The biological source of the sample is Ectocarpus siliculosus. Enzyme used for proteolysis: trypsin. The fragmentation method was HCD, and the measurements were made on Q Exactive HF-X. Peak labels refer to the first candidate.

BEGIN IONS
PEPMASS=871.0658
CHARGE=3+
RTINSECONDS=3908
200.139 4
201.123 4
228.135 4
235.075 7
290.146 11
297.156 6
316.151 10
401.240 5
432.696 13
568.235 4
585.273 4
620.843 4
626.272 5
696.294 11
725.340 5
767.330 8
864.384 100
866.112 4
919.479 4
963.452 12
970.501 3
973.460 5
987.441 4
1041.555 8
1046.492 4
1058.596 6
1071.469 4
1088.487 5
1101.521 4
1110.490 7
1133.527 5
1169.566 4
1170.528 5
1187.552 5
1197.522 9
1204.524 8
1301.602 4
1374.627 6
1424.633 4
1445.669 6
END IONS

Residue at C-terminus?
Residue: arginine (R).

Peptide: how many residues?
Length: 24 residues.

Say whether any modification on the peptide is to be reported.
Yes, the peptide carries oxidation on M15.

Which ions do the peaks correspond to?
864.384 (y8), 432.696 (y8++), 963.452 (y9), 290.146 (y2), 696.294 (y6), 316.151 (b3), 1197.522 (y11), 767.330 (y7), 235.075 (int. SM[+15.9949]), 1110.490 (y10), 297.156 (int. PAGA), 1187.552 (b11), 1088.487 (b10), 1133.527 (y11-CH4SO), 1170.528 (b11-NH3), 200.139 (int. IN-CO), 201.123 (b2), 1071.469 (b10-NH3), 1424.633 (y13), 568.235 (y4), 228.135 (int. IN), 1301.602 (b12), 1046.492 (y10-CH4SO), 987.441 (b9)

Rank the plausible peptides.
ISDINTDNNTVNLSM[+15.9949]VPAGAYDDR - confident

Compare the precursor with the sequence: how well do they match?
Theoretical m/z = 871.0695, thus error = -4.3 ppm.